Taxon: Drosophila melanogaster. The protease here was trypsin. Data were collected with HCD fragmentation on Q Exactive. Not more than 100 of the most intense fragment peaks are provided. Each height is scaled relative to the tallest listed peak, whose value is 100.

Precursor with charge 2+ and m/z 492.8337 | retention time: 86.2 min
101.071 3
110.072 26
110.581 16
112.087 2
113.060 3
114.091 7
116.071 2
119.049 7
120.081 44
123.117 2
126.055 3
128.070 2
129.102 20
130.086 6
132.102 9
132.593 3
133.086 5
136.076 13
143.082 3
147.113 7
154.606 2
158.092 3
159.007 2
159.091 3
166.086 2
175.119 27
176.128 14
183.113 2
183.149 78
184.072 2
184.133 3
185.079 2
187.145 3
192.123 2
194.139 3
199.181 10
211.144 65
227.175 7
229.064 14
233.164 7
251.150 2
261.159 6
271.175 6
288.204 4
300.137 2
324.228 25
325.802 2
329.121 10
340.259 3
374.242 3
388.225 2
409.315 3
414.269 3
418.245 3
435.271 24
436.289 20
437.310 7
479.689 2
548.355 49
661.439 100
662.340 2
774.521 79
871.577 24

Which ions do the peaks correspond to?
y5	661.44
y6	774.52
a2	183.15
b2	211.14
y4	548.36
F immonium	120.08
y1	175.12
b3	324.23
y7	871.58
y3	435.27
y7++	436.29
LL-CO internal	199.18
IF-CO internal	233.16
LL internal	227.18
b4	437.31
y2-NH3	271.18
IF internal	261.16
y2	288.20
y1-NH3	158.09
a4	409.32
y3-NH3	418.25
LIF internal	374.24
LLI internal	340.26
R-NH3 immonium	112.09

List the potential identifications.
- LPLLIFLR (near certain, 99%)